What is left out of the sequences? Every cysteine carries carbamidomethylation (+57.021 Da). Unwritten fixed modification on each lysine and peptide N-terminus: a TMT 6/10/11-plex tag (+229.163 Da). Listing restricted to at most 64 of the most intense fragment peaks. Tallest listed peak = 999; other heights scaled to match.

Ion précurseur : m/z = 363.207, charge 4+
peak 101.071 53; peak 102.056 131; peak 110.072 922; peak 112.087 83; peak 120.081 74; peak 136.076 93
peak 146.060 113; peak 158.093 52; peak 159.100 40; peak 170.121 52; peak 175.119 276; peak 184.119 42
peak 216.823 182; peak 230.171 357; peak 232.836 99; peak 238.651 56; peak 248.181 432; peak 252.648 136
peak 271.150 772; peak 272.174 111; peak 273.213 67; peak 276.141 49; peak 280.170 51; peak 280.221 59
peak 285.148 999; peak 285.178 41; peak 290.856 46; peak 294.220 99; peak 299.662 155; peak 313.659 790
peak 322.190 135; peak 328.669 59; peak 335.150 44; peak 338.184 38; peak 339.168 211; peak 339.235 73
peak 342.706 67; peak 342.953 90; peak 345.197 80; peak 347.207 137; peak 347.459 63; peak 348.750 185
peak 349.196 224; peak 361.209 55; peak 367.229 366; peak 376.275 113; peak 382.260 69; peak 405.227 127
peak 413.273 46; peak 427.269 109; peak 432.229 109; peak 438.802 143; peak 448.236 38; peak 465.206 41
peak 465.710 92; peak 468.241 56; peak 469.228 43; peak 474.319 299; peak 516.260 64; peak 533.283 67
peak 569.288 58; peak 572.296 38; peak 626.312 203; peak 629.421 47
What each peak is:
175.119: y1 +R
322.190: y2 +F
469.228: y3 +M(ox)
294.220: b1 2+ +K
427.269: b3 2+ +HE
285.178: b3 3+
158.093: y1-NH3
405.227: y3-CH4SO
533.283: y4-CH4SO
347.207: precursor-CH4SO 4+
101.071: imm Q
102.056: imm E
110.072: imm H
112.087: imm R-NH3
120.081: imm F
230.171: intact tag
347.459: precursor-CH4SO 4+ 13C
Best hit: KHEQM(ox)FR (fairly high)
Calculated mass: 1448.7964 Da; Intensity explained: 28%; Cleavages seen: 5 of 6; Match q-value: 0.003; Taxon: Rattus norvegicus; Measured neutral mass: 1448.799 Da; Residues the ladder does not order: H2-E3

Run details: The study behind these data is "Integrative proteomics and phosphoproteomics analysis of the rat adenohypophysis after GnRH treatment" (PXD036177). The sample was obtained from Rattus norvegicus. Sample details: material: adenohypophysis; multiplexed conditions: negative control and GnRH (gonadorelin) treated. Digestion was done with trypsin. Recorded with HCD fragmentation (instrument: Q Exactive HF).